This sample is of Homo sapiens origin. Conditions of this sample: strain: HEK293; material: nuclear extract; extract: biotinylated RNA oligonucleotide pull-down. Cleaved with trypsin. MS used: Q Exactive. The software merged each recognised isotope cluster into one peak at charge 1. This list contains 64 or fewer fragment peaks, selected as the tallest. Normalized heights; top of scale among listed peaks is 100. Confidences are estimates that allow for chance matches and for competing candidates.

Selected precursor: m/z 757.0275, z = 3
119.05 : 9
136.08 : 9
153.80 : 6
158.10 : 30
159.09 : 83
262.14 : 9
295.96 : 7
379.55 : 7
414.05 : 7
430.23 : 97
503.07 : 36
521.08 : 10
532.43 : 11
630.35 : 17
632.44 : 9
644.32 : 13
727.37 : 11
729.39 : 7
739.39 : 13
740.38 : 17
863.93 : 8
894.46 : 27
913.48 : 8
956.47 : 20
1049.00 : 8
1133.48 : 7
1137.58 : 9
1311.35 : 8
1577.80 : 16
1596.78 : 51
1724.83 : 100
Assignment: not identified
Neutral mass: 2268.061 Da